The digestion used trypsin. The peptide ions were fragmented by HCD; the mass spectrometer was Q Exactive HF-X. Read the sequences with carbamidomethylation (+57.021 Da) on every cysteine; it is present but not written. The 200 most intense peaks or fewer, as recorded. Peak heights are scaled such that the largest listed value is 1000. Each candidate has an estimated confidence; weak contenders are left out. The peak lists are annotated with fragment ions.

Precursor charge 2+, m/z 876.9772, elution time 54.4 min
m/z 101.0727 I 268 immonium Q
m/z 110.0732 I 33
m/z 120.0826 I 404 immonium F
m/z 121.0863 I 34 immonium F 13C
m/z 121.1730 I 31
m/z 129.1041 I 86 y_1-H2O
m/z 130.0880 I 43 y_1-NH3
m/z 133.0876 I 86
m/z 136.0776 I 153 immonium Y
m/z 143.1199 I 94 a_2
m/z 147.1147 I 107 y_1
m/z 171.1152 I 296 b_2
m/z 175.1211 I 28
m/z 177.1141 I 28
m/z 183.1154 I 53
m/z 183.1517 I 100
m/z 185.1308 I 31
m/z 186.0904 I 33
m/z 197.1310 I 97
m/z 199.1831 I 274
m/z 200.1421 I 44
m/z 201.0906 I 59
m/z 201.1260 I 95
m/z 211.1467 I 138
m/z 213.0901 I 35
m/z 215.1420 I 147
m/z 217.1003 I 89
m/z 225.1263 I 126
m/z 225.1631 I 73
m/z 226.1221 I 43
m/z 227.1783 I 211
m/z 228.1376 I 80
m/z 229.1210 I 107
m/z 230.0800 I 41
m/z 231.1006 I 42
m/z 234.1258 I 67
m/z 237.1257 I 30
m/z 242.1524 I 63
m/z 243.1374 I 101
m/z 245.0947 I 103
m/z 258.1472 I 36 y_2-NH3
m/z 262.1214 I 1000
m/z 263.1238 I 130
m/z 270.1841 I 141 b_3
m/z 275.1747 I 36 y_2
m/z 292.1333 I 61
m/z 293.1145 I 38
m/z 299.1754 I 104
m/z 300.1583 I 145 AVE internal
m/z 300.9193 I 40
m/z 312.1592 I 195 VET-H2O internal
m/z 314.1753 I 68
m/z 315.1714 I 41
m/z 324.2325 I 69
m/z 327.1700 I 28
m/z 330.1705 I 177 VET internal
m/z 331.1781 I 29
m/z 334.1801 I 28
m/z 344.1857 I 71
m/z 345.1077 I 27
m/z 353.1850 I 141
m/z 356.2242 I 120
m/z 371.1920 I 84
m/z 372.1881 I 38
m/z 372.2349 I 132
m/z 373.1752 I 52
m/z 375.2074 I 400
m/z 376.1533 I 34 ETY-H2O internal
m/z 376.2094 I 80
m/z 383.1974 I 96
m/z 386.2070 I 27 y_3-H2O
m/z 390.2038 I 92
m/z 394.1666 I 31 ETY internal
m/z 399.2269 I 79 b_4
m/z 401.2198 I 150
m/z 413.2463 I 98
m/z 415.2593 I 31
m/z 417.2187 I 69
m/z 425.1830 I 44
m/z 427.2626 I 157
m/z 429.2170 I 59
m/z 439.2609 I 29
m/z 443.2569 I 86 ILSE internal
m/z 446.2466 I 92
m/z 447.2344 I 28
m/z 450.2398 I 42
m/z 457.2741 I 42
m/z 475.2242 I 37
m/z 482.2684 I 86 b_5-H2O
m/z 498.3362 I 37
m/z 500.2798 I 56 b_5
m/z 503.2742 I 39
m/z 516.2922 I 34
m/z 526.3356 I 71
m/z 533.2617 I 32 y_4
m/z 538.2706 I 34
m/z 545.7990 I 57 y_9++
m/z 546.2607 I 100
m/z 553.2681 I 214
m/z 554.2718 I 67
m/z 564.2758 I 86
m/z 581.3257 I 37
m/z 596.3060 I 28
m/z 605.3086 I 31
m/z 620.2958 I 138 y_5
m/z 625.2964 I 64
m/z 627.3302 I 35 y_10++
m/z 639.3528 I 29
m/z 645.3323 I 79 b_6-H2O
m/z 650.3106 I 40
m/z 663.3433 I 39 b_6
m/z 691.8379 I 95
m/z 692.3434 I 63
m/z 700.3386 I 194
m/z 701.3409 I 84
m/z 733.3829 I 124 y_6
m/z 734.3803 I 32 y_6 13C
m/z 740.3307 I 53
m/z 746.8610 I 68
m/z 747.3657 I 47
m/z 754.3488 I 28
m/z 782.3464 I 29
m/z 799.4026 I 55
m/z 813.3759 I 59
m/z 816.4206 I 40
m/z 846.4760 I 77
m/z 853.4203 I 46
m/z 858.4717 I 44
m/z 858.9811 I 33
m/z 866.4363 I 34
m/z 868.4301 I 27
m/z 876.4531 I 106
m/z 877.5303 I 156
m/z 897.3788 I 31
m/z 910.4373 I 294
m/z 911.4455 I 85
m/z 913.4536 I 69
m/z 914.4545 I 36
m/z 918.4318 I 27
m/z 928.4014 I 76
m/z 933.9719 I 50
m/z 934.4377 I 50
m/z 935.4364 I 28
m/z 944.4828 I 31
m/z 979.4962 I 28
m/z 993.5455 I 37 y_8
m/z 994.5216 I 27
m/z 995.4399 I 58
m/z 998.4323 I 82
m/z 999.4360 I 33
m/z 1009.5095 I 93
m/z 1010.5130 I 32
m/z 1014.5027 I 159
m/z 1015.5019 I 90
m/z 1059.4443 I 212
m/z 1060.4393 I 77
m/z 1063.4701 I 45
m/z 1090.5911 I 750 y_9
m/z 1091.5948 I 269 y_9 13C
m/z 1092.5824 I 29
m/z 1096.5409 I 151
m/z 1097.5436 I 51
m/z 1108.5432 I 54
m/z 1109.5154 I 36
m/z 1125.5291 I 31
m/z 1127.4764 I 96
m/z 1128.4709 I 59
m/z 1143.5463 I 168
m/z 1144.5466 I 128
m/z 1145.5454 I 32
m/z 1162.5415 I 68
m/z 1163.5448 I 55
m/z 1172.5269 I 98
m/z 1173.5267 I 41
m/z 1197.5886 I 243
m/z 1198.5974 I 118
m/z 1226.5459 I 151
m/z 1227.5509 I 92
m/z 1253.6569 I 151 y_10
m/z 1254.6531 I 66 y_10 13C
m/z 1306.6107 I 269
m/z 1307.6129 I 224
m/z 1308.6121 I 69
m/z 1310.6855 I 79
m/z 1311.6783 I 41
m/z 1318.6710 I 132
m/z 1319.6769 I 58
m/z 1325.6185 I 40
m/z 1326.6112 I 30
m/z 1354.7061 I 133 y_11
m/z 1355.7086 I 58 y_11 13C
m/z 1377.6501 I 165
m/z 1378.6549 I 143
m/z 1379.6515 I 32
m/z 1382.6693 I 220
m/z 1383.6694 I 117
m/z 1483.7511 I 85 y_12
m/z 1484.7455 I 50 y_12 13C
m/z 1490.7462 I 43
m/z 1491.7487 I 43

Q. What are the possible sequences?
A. VAVETYPFILSEEQK
Certainty: fairly confident
Likely also present: FNLAYETNVFYQDK (2+, m/z 876.43): b_2 at 262.1214; b_3 at 375.2074; y_3 at 390.2038; b_4 at 446.2466; y_4 at 553.2681; y_5 at 700.3386; y_7 at 913.4536; y_8 at 1014.5027; y_9 at 1143.5463; y_10 at 1306.6107; y_11 at 1377.6501